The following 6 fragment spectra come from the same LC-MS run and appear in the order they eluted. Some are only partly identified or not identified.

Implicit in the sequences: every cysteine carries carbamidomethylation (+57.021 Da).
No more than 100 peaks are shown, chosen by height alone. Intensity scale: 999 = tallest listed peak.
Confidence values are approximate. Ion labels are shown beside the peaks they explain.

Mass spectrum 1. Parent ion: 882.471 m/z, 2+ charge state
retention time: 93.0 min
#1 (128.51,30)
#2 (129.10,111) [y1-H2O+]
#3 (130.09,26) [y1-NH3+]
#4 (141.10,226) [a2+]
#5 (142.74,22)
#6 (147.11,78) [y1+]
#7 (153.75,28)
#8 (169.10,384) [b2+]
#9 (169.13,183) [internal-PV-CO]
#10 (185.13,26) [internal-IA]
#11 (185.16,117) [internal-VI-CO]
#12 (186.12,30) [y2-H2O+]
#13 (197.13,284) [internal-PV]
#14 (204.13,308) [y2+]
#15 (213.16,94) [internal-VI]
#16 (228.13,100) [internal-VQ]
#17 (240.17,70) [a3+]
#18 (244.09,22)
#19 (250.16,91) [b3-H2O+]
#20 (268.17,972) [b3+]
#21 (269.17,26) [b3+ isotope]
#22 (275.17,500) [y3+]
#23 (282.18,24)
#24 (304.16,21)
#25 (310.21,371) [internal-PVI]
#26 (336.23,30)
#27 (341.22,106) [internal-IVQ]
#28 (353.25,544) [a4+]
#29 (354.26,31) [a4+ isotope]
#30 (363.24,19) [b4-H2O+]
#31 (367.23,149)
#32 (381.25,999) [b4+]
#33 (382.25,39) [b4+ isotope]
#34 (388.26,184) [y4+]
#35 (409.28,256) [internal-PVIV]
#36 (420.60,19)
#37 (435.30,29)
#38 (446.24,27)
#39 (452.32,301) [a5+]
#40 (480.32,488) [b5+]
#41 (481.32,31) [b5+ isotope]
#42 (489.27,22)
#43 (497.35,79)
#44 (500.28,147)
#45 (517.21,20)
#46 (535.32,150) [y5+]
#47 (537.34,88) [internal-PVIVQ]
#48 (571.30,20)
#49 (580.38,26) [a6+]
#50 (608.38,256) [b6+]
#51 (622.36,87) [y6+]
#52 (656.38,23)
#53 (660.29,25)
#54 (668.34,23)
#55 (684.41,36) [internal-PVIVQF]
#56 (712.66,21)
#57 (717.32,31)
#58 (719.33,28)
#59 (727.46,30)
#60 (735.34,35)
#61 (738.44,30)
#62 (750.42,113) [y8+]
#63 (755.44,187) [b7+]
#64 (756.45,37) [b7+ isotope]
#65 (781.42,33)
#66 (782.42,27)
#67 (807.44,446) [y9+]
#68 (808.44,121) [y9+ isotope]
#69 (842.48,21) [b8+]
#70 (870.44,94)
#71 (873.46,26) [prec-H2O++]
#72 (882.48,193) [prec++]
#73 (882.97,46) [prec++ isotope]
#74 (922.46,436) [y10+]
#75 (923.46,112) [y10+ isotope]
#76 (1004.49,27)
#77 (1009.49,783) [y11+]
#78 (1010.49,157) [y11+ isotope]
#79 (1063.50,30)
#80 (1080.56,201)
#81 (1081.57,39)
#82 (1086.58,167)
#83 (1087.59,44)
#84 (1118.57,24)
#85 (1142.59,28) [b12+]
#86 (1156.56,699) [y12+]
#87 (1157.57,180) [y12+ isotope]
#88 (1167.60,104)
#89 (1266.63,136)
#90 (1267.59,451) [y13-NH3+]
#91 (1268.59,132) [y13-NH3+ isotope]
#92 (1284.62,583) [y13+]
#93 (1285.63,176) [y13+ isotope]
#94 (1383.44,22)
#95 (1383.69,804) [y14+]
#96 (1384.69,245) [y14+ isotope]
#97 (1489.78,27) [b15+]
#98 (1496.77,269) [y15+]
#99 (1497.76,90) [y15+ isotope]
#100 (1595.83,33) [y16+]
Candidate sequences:
* APVIVQFSN(deam)GGASFIAGK (very high, 99%)
Elemental formula: C81H126N20O24
Cleavages seen: 15 of 17
Observed mass: 1762.927 Da

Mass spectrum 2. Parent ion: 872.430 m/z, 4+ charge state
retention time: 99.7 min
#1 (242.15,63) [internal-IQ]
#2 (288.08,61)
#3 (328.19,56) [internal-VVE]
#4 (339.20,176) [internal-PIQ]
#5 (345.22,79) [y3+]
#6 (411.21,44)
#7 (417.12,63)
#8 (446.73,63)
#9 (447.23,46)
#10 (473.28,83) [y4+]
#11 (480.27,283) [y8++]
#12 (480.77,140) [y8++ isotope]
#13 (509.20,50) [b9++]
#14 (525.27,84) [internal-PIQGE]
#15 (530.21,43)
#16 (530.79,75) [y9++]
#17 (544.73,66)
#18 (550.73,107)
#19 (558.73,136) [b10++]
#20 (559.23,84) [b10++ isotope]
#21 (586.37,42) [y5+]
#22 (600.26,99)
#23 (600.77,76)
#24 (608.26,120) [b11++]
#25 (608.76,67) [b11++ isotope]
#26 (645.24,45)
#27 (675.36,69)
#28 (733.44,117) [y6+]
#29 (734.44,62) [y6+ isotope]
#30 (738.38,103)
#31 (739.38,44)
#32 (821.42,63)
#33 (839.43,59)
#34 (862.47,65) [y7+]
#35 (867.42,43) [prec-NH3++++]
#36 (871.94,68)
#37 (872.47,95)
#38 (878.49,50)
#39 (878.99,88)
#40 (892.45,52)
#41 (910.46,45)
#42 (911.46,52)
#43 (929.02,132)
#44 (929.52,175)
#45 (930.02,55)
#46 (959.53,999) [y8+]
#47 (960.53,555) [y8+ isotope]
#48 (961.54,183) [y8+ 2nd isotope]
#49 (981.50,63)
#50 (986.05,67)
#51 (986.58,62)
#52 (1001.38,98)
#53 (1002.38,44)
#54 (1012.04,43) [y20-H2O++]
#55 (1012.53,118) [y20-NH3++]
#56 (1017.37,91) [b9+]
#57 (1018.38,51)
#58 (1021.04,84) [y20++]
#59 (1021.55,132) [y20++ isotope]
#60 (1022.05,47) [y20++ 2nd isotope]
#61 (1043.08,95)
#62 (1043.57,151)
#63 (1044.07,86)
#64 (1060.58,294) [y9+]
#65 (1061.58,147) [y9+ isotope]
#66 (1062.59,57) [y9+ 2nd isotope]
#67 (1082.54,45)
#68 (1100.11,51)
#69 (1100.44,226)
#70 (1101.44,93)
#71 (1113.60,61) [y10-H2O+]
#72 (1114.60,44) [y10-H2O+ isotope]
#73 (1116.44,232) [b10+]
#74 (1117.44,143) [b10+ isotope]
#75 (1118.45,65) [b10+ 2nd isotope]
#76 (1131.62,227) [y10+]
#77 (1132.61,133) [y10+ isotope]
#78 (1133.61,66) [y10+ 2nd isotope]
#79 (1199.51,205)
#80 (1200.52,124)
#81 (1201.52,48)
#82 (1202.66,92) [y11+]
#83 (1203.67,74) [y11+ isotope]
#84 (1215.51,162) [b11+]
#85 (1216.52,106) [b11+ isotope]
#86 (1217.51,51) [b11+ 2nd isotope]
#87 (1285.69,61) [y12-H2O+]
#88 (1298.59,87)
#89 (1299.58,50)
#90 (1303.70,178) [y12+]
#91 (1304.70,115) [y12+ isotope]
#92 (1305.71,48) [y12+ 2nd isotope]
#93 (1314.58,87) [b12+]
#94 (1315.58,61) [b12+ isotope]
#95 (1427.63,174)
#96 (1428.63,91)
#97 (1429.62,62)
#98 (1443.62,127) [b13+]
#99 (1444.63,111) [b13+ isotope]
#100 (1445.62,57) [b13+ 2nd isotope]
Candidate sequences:
* AVM(ox)DDHTCAVVVEPIQGEGGVTAATPEFLQGLR via the M+3 peak (very high, 98%)
Elemental formula: C149H239N41O51S2
Cleavages seen: 15 of 32
Observed mass: 3485.691 Da (M+3 peak)

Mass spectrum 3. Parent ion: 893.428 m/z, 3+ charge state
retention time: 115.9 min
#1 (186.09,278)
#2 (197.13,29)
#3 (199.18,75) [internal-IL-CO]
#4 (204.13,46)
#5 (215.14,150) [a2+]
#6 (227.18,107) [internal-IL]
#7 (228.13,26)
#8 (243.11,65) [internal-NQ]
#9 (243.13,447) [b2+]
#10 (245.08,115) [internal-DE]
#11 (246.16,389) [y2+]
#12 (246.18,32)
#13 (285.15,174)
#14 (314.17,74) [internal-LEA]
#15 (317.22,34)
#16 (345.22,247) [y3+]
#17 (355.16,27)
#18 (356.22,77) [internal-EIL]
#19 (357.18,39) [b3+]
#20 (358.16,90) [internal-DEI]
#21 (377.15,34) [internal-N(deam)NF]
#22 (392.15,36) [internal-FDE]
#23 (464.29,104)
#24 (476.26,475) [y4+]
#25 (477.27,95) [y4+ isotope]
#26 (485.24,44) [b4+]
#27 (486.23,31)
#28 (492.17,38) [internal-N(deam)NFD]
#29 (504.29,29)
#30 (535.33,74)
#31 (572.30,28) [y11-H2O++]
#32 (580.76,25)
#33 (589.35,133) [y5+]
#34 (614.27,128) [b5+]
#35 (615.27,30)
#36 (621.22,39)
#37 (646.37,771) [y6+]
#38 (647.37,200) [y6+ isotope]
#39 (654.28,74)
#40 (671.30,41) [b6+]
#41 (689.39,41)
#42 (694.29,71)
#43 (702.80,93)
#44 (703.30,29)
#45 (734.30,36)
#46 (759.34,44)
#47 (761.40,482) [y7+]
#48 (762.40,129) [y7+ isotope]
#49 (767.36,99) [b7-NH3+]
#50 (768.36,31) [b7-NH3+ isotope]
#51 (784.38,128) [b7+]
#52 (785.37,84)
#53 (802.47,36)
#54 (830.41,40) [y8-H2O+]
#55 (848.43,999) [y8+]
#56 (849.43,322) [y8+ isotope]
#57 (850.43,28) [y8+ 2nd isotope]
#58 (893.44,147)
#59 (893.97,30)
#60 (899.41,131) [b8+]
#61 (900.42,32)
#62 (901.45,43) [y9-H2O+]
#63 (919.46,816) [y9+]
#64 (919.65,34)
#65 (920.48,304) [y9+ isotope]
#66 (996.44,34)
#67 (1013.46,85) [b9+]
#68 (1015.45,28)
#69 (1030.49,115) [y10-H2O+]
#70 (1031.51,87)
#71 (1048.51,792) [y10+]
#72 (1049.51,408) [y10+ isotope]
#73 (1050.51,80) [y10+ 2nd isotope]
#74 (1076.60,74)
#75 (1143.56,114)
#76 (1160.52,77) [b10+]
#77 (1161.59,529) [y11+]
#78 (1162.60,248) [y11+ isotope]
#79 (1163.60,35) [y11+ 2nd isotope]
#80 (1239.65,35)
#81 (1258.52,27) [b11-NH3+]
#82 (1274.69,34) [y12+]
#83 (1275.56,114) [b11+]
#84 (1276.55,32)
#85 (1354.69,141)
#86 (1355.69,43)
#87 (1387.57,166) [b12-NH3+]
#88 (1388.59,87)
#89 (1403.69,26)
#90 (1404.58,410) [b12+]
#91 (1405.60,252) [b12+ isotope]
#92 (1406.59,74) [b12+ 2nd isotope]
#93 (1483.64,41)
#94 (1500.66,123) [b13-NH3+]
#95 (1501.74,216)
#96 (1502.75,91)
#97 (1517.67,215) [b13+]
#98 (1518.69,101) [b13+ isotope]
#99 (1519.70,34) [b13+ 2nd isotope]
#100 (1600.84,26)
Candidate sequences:
* IENQEGLN(deam)NFDEILEASDGIMVAR (high, 90%)
* IENQEGLNN(deam)FDEILEASDGIMVAR (very low, 5%)
Elemental formula: C113H180N30O43S
Cleavages seen: 21 of 23
Observed mass: 2677.262 Da

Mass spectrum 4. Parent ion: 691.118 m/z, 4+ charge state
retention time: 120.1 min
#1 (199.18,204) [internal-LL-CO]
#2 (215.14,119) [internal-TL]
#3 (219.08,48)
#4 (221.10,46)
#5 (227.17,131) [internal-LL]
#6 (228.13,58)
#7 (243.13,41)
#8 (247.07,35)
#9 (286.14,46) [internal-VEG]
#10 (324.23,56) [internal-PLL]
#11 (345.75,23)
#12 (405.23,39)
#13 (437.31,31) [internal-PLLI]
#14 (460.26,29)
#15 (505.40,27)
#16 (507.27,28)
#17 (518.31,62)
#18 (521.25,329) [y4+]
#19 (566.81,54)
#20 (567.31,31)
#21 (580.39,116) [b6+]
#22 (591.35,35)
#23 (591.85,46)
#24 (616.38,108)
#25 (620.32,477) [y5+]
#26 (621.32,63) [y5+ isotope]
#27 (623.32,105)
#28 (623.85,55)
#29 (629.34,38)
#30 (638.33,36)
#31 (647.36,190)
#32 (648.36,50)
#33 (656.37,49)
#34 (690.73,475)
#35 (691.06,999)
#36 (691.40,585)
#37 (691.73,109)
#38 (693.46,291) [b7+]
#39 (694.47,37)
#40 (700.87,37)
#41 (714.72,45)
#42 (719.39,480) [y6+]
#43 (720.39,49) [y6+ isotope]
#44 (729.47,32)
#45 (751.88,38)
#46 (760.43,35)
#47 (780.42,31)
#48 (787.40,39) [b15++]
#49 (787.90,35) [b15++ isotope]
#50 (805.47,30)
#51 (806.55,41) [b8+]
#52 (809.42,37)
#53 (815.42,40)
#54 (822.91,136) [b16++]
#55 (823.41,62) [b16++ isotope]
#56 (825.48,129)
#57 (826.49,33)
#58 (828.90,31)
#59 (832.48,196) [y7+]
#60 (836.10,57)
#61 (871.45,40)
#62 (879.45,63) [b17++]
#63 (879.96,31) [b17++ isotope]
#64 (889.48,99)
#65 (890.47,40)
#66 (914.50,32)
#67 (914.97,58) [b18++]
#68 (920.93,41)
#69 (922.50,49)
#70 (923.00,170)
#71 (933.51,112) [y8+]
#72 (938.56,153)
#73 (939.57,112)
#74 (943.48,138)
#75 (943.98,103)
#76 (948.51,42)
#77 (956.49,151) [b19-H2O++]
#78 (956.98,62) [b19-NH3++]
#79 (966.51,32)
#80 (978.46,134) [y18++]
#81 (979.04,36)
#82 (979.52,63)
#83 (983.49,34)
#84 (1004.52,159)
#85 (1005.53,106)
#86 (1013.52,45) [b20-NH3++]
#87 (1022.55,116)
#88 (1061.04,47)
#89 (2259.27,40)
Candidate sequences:
* AGKPLLIIAEDVEGEALATLVVNTMR + a calcium ion in place of two protons (+37.947 Da) (site open) (low, 40%)
* other (low, 60%)
Observed mass: 2760.443 Da

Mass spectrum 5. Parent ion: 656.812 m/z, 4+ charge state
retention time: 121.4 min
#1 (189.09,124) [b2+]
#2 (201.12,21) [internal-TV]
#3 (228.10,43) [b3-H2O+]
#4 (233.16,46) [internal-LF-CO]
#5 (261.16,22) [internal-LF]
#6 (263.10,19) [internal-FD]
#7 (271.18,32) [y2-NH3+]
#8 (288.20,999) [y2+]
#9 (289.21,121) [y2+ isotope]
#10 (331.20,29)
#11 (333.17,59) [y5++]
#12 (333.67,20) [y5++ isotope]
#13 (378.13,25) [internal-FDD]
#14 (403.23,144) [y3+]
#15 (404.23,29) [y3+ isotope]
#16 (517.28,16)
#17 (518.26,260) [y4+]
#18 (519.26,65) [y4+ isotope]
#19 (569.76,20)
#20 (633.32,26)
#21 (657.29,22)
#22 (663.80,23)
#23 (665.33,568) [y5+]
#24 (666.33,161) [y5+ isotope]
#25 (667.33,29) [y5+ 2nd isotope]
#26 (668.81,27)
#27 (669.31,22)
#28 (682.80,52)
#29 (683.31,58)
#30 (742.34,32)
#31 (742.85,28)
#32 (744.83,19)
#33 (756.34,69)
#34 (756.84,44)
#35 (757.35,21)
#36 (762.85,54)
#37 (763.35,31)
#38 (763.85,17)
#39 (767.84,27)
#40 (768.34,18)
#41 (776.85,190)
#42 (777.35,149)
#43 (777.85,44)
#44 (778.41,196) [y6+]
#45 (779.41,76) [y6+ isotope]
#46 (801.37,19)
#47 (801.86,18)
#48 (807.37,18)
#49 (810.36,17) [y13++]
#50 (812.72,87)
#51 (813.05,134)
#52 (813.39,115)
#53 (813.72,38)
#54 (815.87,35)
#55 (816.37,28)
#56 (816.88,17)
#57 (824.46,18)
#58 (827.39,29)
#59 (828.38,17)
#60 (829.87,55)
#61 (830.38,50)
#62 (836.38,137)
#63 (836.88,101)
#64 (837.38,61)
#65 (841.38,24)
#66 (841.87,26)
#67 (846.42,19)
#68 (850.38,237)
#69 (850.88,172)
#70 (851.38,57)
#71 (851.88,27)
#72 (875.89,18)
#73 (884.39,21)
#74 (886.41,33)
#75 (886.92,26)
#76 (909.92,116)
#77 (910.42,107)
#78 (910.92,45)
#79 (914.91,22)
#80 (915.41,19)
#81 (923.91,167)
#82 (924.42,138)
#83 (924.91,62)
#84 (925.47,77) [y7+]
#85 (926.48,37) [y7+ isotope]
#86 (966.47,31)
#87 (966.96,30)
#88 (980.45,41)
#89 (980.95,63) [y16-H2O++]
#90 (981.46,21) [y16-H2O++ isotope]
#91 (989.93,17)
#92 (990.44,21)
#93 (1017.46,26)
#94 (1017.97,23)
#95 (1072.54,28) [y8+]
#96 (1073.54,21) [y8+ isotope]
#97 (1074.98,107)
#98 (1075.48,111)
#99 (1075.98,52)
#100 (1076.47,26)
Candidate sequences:
* STGIADTVLFGPEPEFFLFDDIR + a calcium ion in place of two protons (+37.947 Da) (site open) (high, 90%)
Observed mass: 2623.219 Da

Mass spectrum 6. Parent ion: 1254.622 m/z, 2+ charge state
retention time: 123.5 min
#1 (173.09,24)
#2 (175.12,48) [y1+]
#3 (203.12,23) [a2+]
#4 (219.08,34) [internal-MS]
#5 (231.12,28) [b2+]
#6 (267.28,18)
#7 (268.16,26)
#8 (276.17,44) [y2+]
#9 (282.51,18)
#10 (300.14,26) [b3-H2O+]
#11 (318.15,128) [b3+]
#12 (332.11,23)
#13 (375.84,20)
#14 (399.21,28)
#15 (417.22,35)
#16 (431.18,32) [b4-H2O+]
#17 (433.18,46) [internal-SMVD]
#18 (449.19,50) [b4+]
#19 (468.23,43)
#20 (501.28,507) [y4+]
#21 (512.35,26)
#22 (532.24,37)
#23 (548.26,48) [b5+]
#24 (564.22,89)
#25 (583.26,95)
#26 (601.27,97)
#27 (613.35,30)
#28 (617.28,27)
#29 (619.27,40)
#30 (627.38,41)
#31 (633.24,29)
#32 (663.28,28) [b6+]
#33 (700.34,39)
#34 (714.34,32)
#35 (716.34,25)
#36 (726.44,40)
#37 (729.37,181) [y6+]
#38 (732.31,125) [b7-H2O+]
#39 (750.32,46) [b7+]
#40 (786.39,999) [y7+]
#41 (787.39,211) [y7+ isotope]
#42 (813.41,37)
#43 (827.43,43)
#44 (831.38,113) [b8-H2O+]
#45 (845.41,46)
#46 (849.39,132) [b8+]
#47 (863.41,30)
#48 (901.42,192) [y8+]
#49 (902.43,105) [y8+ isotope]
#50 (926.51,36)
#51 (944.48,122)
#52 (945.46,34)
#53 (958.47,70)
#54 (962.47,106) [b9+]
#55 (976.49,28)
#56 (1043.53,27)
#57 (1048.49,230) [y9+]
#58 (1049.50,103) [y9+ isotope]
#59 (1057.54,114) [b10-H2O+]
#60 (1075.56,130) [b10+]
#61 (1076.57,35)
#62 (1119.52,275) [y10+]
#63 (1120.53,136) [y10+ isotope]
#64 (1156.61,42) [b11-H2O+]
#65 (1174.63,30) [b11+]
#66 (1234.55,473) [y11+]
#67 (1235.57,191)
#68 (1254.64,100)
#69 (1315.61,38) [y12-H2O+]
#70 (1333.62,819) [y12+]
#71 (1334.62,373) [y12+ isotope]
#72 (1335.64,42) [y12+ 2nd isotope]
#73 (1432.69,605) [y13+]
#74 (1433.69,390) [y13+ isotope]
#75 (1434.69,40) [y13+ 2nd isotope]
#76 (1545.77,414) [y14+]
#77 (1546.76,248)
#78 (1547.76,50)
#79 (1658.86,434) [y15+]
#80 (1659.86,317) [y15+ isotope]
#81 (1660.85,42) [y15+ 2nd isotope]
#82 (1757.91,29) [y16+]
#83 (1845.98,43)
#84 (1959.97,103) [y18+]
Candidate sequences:
* VMSMVDSVLLVVDAFDGPMPQTR via the M+1 peak (very high, 99%)
Elemental formula: C109H179N27O34S3
Cleavages seen: 19 of 22
Observed mass: 2507.229 Da (M+1 peak)

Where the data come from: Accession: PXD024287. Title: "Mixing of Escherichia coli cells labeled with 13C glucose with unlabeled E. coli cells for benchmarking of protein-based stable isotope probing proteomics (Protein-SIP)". Taxon: Escherichia coli. Recorded for this sample: strain: K-12; material: cell pellet; medium: M9 minimal medium with glucose. The proteins underwent trypsin digestion. Instrument: Q Exactive Plus (fragmentation by HCD).